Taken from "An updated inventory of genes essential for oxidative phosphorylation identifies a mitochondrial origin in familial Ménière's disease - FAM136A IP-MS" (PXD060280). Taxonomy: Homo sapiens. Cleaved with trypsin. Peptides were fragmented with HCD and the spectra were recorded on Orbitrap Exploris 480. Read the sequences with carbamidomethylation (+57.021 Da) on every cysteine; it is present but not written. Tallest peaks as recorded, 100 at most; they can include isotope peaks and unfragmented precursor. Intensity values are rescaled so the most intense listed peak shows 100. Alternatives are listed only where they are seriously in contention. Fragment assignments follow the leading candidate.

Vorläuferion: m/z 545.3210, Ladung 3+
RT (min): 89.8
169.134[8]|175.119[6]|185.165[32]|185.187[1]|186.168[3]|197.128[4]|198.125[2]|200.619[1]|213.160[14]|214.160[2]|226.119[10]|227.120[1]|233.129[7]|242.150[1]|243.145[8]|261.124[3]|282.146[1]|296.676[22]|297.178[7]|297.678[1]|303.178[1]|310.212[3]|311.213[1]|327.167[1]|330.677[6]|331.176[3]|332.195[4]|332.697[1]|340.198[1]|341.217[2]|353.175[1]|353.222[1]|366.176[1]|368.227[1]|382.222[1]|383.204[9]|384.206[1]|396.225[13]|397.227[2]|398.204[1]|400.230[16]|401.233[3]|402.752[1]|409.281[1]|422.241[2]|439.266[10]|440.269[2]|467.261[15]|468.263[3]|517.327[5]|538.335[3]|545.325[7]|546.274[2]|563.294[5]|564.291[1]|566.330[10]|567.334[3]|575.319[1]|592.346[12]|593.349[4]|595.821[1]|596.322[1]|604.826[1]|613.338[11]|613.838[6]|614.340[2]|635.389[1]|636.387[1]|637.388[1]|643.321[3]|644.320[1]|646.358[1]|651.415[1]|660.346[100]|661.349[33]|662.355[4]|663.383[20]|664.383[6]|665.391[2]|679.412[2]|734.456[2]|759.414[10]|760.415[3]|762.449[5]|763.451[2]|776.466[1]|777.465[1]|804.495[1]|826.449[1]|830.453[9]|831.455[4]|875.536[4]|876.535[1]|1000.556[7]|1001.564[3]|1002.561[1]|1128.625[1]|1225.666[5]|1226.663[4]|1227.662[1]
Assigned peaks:
175.12	y1
303.18	y2
400.23	y3
200.62	y3(2+)
563.29	y4
660.35	y5
330.68	y5(2+)
759.41	y6
213.16	b2
310.21	b3
776.47	b7
875.54	b8
382.22	y3-H2O
383.20	y3-NH3
643.32	y5-NH3
185.17	a2
169.13	int(VP-CO)
197.13	int(VP)
198.13	int(PQ-CO)
226.12	int(PQ)
233.13	int(PY-CO)
261.12	int(PY)
467.26	int(IPQQ)
663.38	int(PIPQQV)
186.17	a2 isotope
227.12	int(PQ) isotope
311.21	b3 isotope
331.18	y5(2+) isotope
384.21	y3-NH3 isotope
401.23	y3 isotope
468.26	int(IPQQ) isotope
644.32	y5-NH3 isotope
661.35	y5 isotope
662.36	y5 2nd isotope
664.38	int(PIPQQV) isotope
665.39	int(PIPQQV) 2nd isotope
760.42	y6 isotope
777.47	b7 isotope
876.54	b8 isotope
Candidates:
  VLPIPQQVVPYPQR (confidence 0.99)
PTMs: none | Chemical formula: C77H124N20O19 | Calculated monoisotopic mass: 1632.9352 Da | Precursor mass error: +3.7 ppm | Explained intensity: 62% | Backbone bonds with an ion: 9 of 13 | Source protein: Beta-casein (CSN2, P05814) | Position in protein: 176-189 | Order taken from the database: V1-L2, I4-Q7